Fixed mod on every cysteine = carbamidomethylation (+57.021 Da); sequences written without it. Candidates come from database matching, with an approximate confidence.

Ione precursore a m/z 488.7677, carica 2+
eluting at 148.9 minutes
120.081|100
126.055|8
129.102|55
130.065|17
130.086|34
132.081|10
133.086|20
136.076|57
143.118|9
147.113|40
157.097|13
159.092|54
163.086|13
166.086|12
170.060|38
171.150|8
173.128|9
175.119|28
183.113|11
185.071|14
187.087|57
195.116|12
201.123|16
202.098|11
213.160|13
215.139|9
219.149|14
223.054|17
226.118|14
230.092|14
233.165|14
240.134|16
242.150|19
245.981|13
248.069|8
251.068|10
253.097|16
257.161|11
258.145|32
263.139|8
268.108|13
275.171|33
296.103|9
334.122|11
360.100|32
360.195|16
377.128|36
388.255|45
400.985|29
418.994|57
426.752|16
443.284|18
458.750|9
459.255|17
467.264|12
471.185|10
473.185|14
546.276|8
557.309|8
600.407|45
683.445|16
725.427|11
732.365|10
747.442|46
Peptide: [Carbamyl]-WM[Oxidation]LVIQK [moderate, 80%]; alternatively something unlisted [very low, 20%]
Measured neutral mass: 975.521 Da
Fragment annotation:
147.113: y1
275.171: y2
388.255: y3
600.407: y5
747.442: y6
230.092: b1
377.128: b2
129.102: y1-H2O
130.086: y1-NH3
257.161: y2-H2O
258.145: y2-NH3
683.445: y6-CH4SO
202.098: a1
360.195: M[Oxidation]LV internal
159.092: imm(W)

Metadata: Sample details: organism: human gut microbiota; material: fecal microbes (stool). Peptides were generated by digestion with trypsin. Data were collected with HCD fragmentation on Orbitrap Fusion.